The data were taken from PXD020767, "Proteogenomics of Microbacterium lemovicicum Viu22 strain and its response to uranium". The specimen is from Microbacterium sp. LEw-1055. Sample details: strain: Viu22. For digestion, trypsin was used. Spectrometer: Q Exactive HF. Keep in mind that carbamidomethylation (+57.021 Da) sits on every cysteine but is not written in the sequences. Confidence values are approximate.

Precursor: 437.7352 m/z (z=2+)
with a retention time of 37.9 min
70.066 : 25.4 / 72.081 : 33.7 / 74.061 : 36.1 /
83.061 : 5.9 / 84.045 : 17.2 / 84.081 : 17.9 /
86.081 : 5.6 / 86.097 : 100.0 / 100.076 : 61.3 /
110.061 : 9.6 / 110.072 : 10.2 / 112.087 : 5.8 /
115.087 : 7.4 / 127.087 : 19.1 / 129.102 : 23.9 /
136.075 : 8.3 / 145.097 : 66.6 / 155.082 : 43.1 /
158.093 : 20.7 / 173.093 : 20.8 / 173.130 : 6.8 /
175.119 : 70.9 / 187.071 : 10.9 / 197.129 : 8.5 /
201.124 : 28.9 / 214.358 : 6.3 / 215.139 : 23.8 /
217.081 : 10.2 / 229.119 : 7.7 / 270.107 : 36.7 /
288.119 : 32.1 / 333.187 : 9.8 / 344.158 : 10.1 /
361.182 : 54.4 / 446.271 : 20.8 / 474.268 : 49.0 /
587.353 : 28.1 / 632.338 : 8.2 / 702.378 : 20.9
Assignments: 74.061 imm T; 84.045 imm E-H2O; 86.097 imm L/I; 112.087 imm R-NH3; 145.097 a2; 155.082 b2-H2O; 158.093 y1-NH3; 173.093 b2; 175.119 y1; 187.071 GE internal; 201.124 DL-CO internal; 217.081 TD internal; 229.119 DL internal; 270.107 b3-H2O; 288.119 b3; 344.158 y3-NH3; 361.182 y3; 474.268 y4; 587.353 y5; 702.378 y6
Top hit: ATDLLGER [secure, 99%]
Modifications: none
Elemental formula: C36H63N11O14
Theoretical neutral mass: 873.4556 Da
Precursor mass error: +0.3 ppm
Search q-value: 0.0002
Observed mass: 873.456 Da